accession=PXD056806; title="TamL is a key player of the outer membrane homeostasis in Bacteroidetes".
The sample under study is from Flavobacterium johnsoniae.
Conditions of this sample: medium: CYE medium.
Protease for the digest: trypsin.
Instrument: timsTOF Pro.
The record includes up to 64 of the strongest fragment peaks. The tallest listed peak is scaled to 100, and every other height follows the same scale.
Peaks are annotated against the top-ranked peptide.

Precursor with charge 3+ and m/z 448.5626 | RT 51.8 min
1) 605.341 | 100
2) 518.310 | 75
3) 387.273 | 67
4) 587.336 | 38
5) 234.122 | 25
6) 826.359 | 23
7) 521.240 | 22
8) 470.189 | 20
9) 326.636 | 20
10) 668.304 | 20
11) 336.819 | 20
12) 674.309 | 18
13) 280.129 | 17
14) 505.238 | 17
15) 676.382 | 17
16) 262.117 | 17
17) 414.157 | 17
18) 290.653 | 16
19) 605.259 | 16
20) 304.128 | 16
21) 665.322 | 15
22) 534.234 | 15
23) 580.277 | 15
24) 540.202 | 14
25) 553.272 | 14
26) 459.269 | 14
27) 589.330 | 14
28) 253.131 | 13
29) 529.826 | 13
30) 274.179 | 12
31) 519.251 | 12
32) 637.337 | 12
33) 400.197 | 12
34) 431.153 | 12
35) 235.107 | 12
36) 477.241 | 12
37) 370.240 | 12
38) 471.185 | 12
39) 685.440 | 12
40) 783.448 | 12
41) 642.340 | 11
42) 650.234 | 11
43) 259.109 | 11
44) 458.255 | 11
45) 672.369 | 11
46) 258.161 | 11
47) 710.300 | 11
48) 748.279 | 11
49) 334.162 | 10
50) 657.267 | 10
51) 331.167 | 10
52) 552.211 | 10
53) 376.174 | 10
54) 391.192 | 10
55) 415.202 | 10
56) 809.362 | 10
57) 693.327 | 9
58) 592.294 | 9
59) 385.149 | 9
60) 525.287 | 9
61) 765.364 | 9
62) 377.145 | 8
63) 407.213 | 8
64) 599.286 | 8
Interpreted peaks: y3 at 387.273, y4 at 518.310, y5 at 605.341, y6 at 676.382, b4 at 553.272, b5 at 668.304, b7 at 826.359, y3-NH3 at 370.240, y5-H2O at 587.336, b7-NH3 at 809.362, int(NFD) at 377.145, int(KNFD) at 505.238
Best hit: YKNFDASMLVR [high, 99%]
Mods: none
Elemental formula: C60H94N16O17S
Calculated mass: 1342.6704 Da
Error: -3.3 ppm
Residues whose order the peaks leave open: Y1-F4, L9-R11